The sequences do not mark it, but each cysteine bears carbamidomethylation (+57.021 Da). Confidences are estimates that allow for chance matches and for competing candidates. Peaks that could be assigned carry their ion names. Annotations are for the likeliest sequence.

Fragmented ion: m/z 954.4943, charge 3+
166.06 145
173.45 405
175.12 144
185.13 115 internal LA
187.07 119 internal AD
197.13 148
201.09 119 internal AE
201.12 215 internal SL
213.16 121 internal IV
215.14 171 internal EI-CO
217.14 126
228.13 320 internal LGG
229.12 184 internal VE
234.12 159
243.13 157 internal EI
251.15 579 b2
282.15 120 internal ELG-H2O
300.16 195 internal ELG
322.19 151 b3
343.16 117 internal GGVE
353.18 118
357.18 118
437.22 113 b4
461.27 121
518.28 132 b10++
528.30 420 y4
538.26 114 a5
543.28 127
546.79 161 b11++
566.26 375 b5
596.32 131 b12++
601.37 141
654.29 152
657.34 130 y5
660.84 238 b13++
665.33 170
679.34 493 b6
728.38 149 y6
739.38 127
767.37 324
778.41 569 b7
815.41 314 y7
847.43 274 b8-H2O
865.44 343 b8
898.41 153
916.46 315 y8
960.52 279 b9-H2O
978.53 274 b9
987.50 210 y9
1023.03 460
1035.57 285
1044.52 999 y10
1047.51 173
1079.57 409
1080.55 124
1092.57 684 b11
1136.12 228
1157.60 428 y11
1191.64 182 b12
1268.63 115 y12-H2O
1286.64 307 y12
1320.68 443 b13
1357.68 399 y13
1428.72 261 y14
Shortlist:
1. IHADEIVSLGGVELAAELGATSAEHLMK - 50%
2. IHADEIVSLGGVELAAEIGATSAEHLMK - 50%

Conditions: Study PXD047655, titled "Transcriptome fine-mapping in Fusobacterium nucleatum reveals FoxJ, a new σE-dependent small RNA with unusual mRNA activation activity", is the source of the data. The sample was sourced from Fusobacterium nucleatum subsp. nucleatum ATCC 23726. Sample details: strain: ATCC 23726; material: cells; genome: NZ_CP028109.1. Enzyme used for proteolysis: trypsin. Fragment spectra were generated by HCD and measured on Orbitrap Fusion.